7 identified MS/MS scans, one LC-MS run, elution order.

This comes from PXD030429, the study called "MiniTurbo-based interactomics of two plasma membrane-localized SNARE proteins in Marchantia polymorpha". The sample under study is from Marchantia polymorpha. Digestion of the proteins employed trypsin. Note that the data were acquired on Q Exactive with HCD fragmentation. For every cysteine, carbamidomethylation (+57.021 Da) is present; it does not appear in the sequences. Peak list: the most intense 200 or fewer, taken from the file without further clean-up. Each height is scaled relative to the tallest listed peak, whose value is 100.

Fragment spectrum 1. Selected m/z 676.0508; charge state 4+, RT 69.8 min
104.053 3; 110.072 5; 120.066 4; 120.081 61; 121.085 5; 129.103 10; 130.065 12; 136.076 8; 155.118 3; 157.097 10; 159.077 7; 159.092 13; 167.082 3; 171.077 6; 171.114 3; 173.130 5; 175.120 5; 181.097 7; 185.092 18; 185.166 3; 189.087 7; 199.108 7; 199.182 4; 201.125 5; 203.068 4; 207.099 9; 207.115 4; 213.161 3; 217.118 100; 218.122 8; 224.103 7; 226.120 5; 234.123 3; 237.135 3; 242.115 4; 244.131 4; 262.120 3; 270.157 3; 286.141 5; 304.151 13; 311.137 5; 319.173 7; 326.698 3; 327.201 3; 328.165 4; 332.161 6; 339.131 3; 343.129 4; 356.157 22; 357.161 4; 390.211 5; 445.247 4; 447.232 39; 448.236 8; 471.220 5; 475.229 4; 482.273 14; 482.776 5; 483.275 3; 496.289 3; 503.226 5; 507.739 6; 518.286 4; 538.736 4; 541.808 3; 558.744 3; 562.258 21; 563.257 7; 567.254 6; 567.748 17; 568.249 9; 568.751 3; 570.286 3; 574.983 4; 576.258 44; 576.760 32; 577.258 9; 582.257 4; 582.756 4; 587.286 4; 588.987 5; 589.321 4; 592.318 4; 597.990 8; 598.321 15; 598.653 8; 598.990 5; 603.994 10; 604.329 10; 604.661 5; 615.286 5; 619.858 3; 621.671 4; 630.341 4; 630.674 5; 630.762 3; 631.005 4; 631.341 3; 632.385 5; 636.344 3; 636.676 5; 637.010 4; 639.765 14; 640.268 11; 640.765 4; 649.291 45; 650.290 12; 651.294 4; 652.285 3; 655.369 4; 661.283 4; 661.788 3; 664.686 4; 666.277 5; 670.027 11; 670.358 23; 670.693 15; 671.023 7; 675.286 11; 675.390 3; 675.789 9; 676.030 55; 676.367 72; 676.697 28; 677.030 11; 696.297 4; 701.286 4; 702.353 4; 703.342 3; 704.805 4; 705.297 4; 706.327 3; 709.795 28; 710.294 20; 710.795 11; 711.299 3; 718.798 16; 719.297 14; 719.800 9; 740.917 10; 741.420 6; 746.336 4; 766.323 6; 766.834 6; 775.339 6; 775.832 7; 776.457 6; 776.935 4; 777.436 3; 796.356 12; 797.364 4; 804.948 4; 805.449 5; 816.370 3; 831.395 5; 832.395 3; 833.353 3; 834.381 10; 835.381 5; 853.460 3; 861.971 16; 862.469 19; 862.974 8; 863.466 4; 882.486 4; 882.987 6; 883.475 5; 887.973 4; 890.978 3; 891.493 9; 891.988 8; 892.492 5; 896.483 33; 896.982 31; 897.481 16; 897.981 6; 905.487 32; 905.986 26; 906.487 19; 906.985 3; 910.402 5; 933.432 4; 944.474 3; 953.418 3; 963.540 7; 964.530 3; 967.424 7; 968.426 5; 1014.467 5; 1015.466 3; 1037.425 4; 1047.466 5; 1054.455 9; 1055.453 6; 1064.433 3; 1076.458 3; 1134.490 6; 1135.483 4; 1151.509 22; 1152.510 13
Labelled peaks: y1 (175.120), y3 (319.173), y4 (390.211), y5 (447.232), y6 (562.258), y7 (649.291), y8 (796.356), y9 (910.402), y10 (967.424), y11 (1054.455), y12 (1151.509), y12++ (576.258), b2 (244.131), b5 (615.286), b6 (746.336), b9 (1076.458), b9++ (538.736), b10++ (582.257), b11++ (639.765), b13++ (718.798), b14++ (775.339), y11-NH3 (1037.425), y12-NH3 (1134.490), y12-H2O++ (567.254), y12-NH3++ (567.748), b2-H2O (226.120), b11-H2O++ (630.762), b12-H2O++ (666.277), b13-H2O++ (709.795), b14-NH3++ (766.834), internal-PS-CO (157.097), internal-AS (159.077), internal-PS-H2O (167.082), internal-SI-CO (173.130), internal-PS (185.092), internal-SI (201.125), internal-SD (203.068), internal-PSG-H2O (224.103), internal-NF-CO (234.123), internal-PSG (242.115), internal-NF (262.120), internal-PSGN (356.157), internal-PSGNF (503.226), imm. M (104.053), imm. H (110.072), imm. F (120.081), imm. Y (136.076), imm. W (159.092), imm. F M+1 (121.085), internal-PSGN M+1 (357.161), y5 M+1 (448.236), y6 M+1 (563.257), y12-NH3++ M+1 (568.249), y12-NH3++ M+2 (568.751), y12++ M+1 (576.760), y12++ M+2 (577.258), b10++ M+1 (582.756), b11++ M+1 (640.268), b11++ M+2 (640.765), y7 M+1 (650.290), y7 M+2 (651.294), b13-H2O++ M+1 (710.294), b13-H2O++ M+2 (710.795), b13-H2O++ M+3 (711.299), b13++ M+1 (719.297), b13++ M+2 (719.800), y8 M+1 (797.364), y10 M+1 (968.426), y11 M+1 (1055.453), y12 M+1 (1152.510)
Peptide: DKYAHMSGWSDASIPSGNFSDGAGSR selected as M+1 (0.99)
Formula: C114H166N34O41S
Neutral mass: 2700.174 Da (M+1 peak)
Order taken from the database: D1-K2, Y3-H5, S7-W9, A12-S13, G24-S25

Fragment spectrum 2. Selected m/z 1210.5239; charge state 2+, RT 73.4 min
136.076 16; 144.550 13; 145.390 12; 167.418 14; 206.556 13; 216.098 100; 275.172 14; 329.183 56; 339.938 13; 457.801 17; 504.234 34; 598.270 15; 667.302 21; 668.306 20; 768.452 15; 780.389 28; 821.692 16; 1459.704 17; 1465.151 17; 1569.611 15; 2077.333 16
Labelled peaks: y2 (275.172), y5 (667.302), y6 (780.389), b2 (216.098), b3 (329.183), imm. Y (136.076), y5 M+1 (668.306)
Peptide: SQLYSAAEYCESSYLYNDQK selected as M+1 (0.90)
Formula: C105H151N25O39S
Neutral mass: 2419.033 Da (M+1 peak)
Order taken from the database: S1-Q2, Y4-Y14, Y16-D18, Q19-K20

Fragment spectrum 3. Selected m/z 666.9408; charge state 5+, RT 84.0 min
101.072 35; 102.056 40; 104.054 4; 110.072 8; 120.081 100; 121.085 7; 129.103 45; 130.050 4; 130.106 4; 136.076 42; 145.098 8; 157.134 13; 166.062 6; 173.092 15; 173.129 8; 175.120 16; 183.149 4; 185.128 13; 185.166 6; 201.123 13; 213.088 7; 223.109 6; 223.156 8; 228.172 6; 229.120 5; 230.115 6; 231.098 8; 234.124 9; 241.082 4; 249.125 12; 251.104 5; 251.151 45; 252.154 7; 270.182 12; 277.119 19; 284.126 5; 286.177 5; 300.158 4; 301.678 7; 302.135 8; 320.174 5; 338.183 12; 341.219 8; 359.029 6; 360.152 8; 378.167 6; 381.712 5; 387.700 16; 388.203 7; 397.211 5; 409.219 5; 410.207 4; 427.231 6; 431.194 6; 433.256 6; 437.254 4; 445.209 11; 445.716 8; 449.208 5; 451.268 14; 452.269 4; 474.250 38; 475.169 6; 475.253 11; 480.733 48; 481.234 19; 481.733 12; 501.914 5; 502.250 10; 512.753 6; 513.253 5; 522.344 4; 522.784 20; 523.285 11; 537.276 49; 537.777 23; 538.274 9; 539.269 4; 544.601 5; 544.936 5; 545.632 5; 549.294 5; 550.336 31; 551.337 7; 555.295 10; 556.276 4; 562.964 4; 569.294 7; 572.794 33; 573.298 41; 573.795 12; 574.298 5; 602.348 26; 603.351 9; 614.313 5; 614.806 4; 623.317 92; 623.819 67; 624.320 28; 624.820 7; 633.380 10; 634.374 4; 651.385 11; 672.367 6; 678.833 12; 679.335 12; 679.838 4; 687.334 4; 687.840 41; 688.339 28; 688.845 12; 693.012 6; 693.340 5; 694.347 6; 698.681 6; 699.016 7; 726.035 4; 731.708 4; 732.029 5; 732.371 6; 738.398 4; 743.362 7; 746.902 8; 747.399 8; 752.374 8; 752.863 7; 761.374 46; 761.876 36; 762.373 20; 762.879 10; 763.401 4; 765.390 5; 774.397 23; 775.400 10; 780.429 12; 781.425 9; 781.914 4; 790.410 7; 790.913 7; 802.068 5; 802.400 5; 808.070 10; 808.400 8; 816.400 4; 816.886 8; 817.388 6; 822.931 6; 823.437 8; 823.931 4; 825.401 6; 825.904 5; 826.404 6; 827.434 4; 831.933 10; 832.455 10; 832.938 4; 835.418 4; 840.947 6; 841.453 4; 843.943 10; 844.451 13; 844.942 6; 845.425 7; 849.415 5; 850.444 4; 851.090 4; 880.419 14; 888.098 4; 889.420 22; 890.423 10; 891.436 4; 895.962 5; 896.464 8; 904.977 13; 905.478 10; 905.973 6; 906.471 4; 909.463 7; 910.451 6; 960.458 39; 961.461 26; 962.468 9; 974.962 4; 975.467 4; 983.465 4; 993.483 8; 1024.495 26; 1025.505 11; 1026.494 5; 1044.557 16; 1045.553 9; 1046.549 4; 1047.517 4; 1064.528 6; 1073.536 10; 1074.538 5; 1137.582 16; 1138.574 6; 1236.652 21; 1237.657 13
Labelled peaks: y1 (175.120), y4 (474.250), y5 (602.348), y5++ (301.678), y7 (774.397), y7++ (387.700), y8 (889.420), y8++ (445.209), y9 (960.458), y9++ (480.733), y10 (1073.536), y10++ (537.276), y11++ (572.794), y12++ (623.317), y13++ (687.840), y14++ (761.374), y15++ (825.401), y18++ (983.465), y19++ (1047.517), y19+++ (698.681), y20+++ (731.708), b2 (251.151), b3 (338.183), b4 (451.268), b5 (550.336), b6 (651.385), b7 (780.429), b8 (909.463), b9 (1024.495), b9++ (512.753), b10 (1137.582), b10++ (569.294), b11 (1236.652), b13++ (746.902), b15++ (840.947), b16++ (904.977), y12-H2O++ (614.313), y12-NH3++ (614.806), y13-H2O++ (678.833), y14-H2O++ (752.374), y14-NH3++ (752.863), y15-H2O++ (816.400), y15-NH3++ (816.886), y18-NH3++ (974.962), b3-H2O (320.174), b4-H2O (433.256), b6-H2O (633.380), b7-H2O++ (381.712), b13-NH3++ (738.398), b14-NH3++ (781.914), b15-H2O++ (831.933), b16-H2O++ (895.962), b16-NH3++ (896.464), a2 (223.156), a5 (522.344), internal-TA-CO (145.098), internal-AI-CO (157.134), internal-TA (173.092), internal-SL-CO (173.129), internal-AI (185.128), internal-SL (201.123), internal-TE-H2O (213.088), internal-VK (228.172), internal-DL (229.120), internal-TQ (230.115), internal-TE (231.098), internal-FE-CO (249.125), internal-FE (277.119), internal-ETA-H2O (284.126), internal-TAI (286.177), internal-IAD (300.158), internal-ETA (302.135), internal-FET (378.167), internal-HSLV (437.254), internal-TEED (475.169), imm. Q (101.072), imm. E (102.056), imm. M (104.054), imm. H (110.072), imm. F (120.081), imm. F M+1 (121.085), b2 M+1 (252.154), y7++ M+1 (388.203), b4 M+1 (452.269), y4 M+1 (475.253), y9++ M+1 (481.234), y9++ M+2 (481.733), b9++ M+1 (513.253), y10++ M+1 (537.777), y10++ M+2 (538.274), b5 M+1 (551.337), y11++ M+1 (573.298), y11++ M+2 (573.795), y11++ M+3 (574.298), y5 M+1 (603.351), y12++ M+1 (623.819), y12++ M+2 (624.320), y12++ M+3 (624.820), y13-H2O++ M+1 (679.335), y13-H2O++ M+2 (679.838), y13++ M+1 (688.339), y13++ M+2 (688.845), y19+++ M+1 (699.016), b13++ M+1 (747.399), y14++ M+1 (761.876), y14++ M+2 (762.373), y14++ M+3 (762.879), y7 M+1 (775.400), b7 M+1 (781.425), y15-NH3++ M+1 (817.388), y15++ M+1 (825.904), y15++ M+2 (826.404), b15++ M+1 (841.453), y8 M+1 (890.423), b16++ M+1 (905.478), b16++ M+2 (905.973), b16++ M+3 (906.471), y9 M+1 (961.461), y9 M+2 (962.468), y18-NH3++ M+1 (975.467), b9 M+1 (1025.505), y10 M+1 (1074.538), b11 M+1 (1237.657)
Peptide: LHSLVTEEDLVKQSTQFETAIADGDKPAMR selected as M+1 (0.99)
Formula: C143H233N39O50S
Neutral mass: 3329.668 Da (M+1 peak)
Order taken from the database: L1-H2, S14-T15, G24-D25, P27-M29

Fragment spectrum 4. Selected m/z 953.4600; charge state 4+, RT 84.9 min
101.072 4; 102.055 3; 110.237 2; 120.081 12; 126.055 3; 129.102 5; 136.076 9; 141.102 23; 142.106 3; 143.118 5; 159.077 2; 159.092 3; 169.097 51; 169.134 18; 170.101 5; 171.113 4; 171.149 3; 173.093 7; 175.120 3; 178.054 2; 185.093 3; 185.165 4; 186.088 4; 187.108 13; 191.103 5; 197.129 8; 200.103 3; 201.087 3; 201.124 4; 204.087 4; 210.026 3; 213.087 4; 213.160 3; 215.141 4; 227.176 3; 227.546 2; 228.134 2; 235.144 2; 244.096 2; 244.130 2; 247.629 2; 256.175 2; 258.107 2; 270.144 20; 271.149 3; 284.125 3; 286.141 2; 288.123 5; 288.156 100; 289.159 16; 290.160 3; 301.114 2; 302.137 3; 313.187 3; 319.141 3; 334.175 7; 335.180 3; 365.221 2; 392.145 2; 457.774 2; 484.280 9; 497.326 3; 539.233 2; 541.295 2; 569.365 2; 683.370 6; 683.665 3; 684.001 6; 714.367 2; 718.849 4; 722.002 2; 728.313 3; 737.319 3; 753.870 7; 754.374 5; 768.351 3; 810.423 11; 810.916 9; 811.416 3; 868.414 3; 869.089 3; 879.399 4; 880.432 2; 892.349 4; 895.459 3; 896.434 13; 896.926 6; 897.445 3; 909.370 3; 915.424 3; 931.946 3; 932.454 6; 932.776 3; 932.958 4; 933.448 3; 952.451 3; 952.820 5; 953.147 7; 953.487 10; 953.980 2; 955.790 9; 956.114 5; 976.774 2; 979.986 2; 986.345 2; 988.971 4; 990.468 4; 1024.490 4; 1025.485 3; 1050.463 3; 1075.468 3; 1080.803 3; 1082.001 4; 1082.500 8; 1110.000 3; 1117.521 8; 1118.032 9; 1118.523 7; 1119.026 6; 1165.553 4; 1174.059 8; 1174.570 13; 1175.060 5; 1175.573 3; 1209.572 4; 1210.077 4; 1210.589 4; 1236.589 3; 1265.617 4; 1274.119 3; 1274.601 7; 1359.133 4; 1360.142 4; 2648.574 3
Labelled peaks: y2 (191.103), y3 (288.156), y5 (484.280), b2 (256.175), b4 (497.326), b6 (683.370), b13++ (753.870), b14++ (810.423), b16++ (896.434), b17++ (931.946), b18++ (988.971), b19++ (1024.490), b20++ (1082.001), b21++ (1117.521), b22++ (1174.059), b23++ (1209.572), b25+++ (868.414), b26++ (1359.133), y1-H2O (102.055), y2-H2O (173.093), y3-H2O (270.144), b18-H2O++ (979.986), b22-NH3++ (1165.553), internal-AP-CO (141.102), internal-LG-CO (143.118), internal-AP (169.097), internal-LG (171.113), internal-AN (186.088), internal-AQ (200.103), internal-EA (201.087), internal-VQ (228.134), internal-ADA (258.107), internal-DAP (284.125), internal-DAN (301.114), internal-QLA (313.187), internal-GNF (319.141), internal-FED (392.145), imm. Q (101.072), imm. F (120.081), imm. Y (136.076), internal-AP-CO M+1 (142.106), internal-AP M+1 (170.101), y3-H2O M+1 (271.149), y3 M+1 (289.159), y3 M+2 (290.160), b13++ M+1 (754.374), b17++ M+1 (932.454), b17++ M+2 (932.958), b20++ M+1 (1082.500), b21++ M+1 (1118.032), b22++ M+1 (1174.570), b23++ M+1 (1210.077), b23++ M+2 (1210.589)
Peptide: RVQLADKYM(+15.99)NEAALGDANADAIAQGNFFEDAPVPAT selected as M+1 (0.90)
Formula: C165H253N45O57S
From protein: Ribulose bisphosphate carboxylase/oxygenase activase, chloroplastic (Mp_3g03990, A0AAF6AX84)
Protein positions: 410-445
Organism: Marchantia polymorpha
Neutral mass: 3809.811 Da (M+1 peak)
Order taken from the database: R1-V2, Q3-L4, A5-D6, K7-A13, G15-D16, Q24-G25, F27-A31, P32-V33, A35-T36

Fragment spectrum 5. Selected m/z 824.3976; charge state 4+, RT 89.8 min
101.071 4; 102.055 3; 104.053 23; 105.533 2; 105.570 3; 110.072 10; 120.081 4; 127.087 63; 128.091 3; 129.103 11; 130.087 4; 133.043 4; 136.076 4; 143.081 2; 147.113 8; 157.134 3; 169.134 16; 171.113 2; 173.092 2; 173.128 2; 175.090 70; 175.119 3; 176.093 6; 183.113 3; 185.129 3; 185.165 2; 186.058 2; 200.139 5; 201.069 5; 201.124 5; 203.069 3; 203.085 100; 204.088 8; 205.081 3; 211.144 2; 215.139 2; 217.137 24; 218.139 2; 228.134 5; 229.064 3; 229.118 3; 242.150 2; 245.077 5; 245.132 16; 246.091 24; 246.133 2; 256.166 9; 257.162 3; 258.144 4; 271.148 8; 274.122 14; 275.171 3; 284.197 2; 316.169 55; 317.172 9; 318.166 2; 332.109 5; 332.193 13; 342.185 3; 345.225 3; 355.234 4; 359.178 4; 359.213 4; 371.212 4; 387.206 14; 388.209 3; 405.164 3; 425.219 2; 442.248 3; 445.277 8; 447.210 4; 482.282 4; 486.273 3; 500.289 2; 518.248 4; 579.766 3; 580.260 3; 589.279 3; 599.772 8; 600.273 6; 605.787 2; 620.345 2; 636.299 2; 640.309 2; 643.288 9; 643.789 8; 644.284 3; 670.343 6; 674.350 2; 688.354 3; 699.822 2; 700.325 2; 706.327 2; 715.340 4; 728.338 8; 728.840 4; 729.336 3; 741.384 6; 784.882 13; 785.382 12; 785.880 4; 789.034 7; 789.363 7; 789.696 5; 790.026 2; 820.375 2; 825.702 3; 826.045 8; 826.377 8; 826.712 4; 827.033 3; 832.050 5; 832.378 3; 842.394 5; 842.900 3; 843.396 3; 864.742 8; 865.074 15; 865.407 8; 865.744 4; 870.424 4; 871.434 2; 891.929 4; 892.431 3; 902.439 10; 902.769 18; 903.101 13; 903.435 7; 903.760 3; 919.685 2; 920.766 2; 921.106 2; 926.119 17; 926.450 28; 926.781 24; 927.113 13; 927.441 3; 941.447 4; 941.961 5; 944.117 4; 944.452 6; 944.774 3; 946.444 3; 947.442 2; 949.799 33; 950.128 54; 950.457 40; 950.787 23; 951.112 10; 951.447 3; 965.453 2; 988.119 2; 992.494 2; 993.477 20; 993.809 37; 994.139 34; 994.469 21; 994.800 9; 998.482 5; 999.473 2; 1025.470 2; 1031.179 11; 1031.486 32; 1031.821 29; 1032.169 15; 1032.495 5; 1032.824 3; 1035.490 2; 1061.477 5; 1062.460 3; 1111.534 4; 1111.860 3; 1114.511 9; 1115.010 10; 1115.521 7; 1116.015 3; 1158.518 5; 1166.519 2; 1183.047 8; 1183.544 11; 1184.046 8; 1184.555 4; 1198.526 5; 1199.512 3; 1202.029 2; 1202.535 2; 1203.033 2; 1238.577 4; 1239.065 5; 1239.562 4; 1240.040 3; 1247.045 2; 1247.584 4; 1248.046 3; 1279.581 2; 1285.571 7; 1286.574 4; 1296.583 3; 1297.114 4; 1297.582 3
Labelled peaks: y1 (147.113), y2 (275.171), y3 (332.193), y4 (445.277), y6 (688.354), y8 (946.444), y9 (1061.477), y10 (1198.526), y10++ (599.772), y11 (1285.571), y11++ (643.288), y12++ (699.822), y13++ (728.338), y14++ (784.882), y15++ (842.394), y16++ (891.929), y20++ (1114.511), y21++ (1183.047), y21+++ (789.034), y23++ (1296.583), y23+++ (864.742), y24+++ (902.439), y25+++ (926.119), y26+++ (949.799), y27+++ (993.477), y28+++ (1031.179), b2 (203.085), b3 (316.169), b4 (447.210), b5 (518.248), b6 (589.279), b27+++ (988.119), y1-H2O (129.103), y1-NH3 (130.087), y2-H2O (257.162), y2-NH3 (258.144), y6-H2O (670.343), y22-NH3++ (1238.577), a2 (175.090), internal-AA (143.081), internal-AL-CO (157.134), internal-LG (171.113), internal-IS-CO (173.128), internal-IS-H2O (183.113), internal-AL (185.129), internal-VQ-CO (200.139), internal-IS (201.124), internal-ML-CO (217.137), internal-VQ (228.134), internal-EV (229.118), internal-DE (245.077), internal-ML (245.132), internal-AAL (256.166), internal-MAA (274.122), internal-ALV (284.197), internal-AALV (355.234), internal-LMAA (387.206), imm. Q (101.071), imm. E (102.055), imm. M (104.053), imm. H (110.072), imm. C(cam) (133.043), a2 M+1 (176.093), b2 M+1 (204.088), internal-ML-CO M+1 (218.139), internal-ML M+1 (246.133), b3 M+1 (317.172), internal-LMAA M+1 (388.209), y10++ M+1 (600.273), y11++ M+1 (643.789), y12++ M+1 (700.325), y13++ M+1 (728.840), y13++ M+2 (729.336), y14++ M+1 (785.382), y14++ M+2 (785.880), y21+++ M+1 (789.363), y21+++ M+2 (789.696), y21+++ M+3 (790.026), y15++ M+1 (842.900), y15++ M+2 (843.396), y23+++ M+1 (865.074), y23+++ M+2 (865.407), y23+++ M+3 (865.744), y16++ M+1 (892.431), y24+++ M+1 (902.769), y24+++ M+2 (903.101), y24+++ M+3 (903.435), y25+++ M+1 (926.450), y25+++ M+2 (926.781), y25+++ M+3 (927.113), y8 M+1 (947.442), y26+++ M+1 (950.128), y26+++ M+2 (950.457), y26+++ M+3 (950.787), y27+++ M+1 (993.809), y27+++ M+2 (994.139), y27+++ M+3 (994.469), y20++ M+1 (1115.010), y20++ M+2 (1115.521), y20++ M+3 (1116.015), y21++ M+1 (1183.544), y21++ M+2 (1184.046), y21++ M+3 (1184.555), y11 M+1 (1286.574)
Peptide: AMLMAALVQHGCEVVDLGISHDEENELGQK selected as M+1 (0.98)
Formula: C138H225N39O48S3
Neutral mass: 3293.561 Da (M+1 peak)
Order taken from the database: A1-M2, V8-Q9, G11-V14, N25-E26

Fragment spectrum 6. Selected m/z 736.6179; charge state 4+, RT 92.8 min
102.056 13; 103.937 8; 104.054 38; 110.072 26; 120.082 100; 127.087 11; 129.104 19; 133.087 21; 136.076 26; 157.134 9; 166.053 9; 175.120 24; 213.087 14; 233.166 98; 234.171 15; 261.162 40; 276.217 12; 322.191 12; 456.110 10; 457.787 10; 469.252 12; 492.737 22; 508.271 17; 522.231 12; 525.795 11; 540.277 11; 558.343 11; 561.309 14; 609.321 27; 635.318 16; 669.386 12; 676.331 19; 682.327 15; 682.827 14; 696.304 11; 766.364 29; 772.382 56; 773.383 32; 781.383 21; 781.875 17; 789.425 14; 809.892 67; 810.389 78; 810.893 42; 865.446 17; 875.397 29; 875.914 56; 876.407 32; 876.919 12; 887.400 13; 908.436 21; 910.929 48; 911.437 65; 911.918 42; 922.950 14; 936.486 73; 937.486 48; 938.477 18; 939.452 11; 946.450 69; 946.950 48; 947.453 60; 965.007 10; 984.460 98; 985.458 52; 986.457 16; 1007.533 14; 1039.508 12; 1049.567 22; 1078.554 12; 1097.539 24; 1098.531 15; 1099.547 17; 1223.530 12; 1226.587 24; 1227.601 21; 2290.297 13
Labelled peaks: y1 (175.120), y2 (322.191), y3 (508.271), y4 (609.321), y5 (772.382), y6 (887.400), y7 (984.460), y7++ (492.737), y8 (1097.539), y9 (1226.587), y10++ (682.327), y12++ (781.383), y13++ (809.892), y14++ (875.397), y15++ (910.929), y16++ (946.450), b2 (261.162), b6 (766.364), b7 (865.446), b8 (936.486), b9 (1049.567), y8-H2O++ (540.277), a2 (233.166), internal-PD (213.087), imm. E (102.056), imm. M (104.054), imm. H (110.072), imm. F (120.082), imm. Y (136.076), a2 M+1 (234.171), y10++ M+1 (682.827), y5 M+1 (773.383), y13++ M+1 (810.389), y13++ M+2 (810.893), y15++ M+1 (911.437), b8 M+1 (937.486), y16++ M+1 (946.950), y16++ M+2 (947.453), y7 M+1 (985.458), y7 M+2 (986.457), y9 M+1 (1227.601)
Peptide: FIFDKDVAIAAMGPTHELPDYTWFR selected as M+3 (0.99)
Formula: C139H198N32O37S
From protein: mitochondrial processing peptidase (AXG93_3873s1270, A0A176VI01)
Protein positions: 460-484
Organism: Marchantia polymorpha
Neutral mass: 2942.442 Da (M+3 peak)
Order taken from the database: F1-I2, F3-D6, P14-T15

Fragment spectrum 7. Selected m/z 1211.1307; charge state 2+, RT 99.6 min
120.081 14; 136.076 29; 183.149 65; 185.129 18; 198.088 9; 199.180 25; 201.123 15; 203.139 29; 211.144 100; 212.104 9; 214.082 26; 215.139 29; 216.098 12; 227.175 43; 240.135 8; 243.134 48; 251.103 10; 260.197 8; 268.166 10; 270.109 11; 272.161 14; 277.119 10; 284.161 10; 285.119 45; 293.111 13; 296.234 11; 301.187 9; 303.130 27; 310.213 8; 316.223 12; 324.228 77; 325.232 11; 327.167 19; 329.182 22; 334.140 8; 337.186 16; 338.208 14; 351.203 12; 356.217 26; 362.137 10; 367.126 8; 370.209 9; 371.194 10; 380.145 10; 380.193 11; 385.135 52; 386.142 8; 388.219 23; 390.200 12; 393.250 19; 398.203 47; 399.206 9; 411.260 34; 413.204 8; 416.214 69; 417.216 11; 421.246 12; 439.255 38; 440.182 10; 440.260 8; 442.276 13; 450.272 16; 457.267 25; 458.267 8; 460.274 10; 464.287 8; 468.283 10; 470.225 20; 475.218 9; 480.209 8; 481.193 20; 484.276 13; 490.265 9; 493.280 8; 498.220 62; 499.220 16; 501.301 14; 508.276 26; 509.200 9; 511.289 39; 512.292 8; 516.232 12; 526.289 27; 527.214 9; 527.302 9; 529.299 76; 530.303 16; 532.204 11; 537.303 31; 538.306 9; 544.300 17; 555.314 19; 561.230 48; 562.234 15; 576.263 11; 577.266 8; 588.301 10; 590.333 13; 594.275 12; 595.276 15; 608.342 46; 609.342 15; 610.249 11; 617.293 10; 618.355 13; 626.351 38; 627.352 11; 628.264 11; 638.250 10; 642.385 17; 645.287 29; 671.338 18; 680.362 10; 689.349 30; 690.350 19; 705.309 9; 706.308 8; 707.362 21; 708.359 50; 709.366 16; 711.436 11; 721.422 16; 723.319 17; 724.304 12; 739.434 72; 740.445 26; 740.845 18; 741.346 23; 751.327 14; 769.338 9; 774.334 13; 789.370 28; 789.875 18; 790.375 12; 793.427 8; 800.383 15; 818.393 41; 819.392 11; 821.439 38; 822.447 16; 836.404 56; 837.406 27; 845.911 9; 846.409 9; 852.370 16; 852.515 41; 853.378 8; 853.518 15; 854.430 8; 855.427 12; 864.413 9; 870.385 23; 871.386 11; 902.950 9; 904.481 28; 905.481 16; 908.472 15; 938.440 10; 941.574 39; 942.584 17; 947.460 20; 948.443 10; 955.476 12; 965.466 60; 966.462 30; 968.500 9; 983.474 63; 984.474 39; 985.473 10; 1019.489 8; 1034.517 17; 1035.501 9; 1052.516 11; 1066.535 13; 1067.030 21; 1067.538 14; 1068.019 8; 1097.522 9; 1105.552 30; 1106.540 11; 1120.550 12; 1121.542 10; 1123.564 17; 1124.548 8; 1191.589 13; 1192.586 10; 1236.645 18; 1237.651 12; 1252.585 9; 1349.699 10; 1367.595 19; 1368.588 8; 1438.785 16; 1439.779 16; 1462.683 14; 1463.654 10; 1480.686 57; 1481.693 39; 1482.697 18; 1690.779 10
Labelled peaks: y2 (203.139), y3 (316.223), y10 (941.574), y15 (1438.785), b2 (243.134), b3 (356.217), b4 (457.267), b5 (544.300), b6 (707.362), b7 (836.404), b8 (983.474), b11 (1252.585), b12 (1367.595), b13 (1480.686), y2-H2O (185.129), b3-H2O (338.208), b4-H2O (439.255), b5-H2O (526.289), b6-H2O (689.349), b7-H2O (818.393), b8-H2O (965.466), b13-H2O (1462.683), a2 (215.139), a8 (955.476), internal-GSA-H2O (198.088), internal-GSA (216.098), internal-PGD (270.109), internal-SAL (272.161), internal-SGSA (303.130), internal-IPI (324.228), internal-GSAL (329.182), internal-SYE-H2O (362.137), internal-SYE (380.145), internal-PGDD (385.135), internal-PIIS (411.260), internal-YEF (440.182), internal-PIISG (468.283), internal-TSYE (481.193), internal-PGDDI (498.220), internal-SYEF (527.214), internal-PIISGS (555.314), internal-PGDDIP (595.276), imm. F (120.081), imm. Y (136.076), internal-IPI M+1 (325.232), internal-PGDD M+1 (386.142), b4-H2O M+1 (440.260), b4 M+1 (458.267), internal-PGDDI M+1 (499.220), b6-H2O M+1 (690.350), b7-H2O M+1 (819.392), b7 M+1 (837.406), y10 M+1 (942.584), b8-H2O M+1 (966.462), b8 M+1 (984.474), b8 M+2 (985.473), b12 M+1 (1368.588), y15 M+1 (1439.779), b13 M+1 (1481.693), b13 M+2 (1482.697)
Peptide: ELLTSYEFPGDDIPIISGSALLA (0.99)
Formula: C111H173N23O37
Neutral mass: 2420.247 Da
Peptide ends: one end was not made by the enzyme
Order taken from the database: E1-L2, P9-D11, P14-A20, L22-A23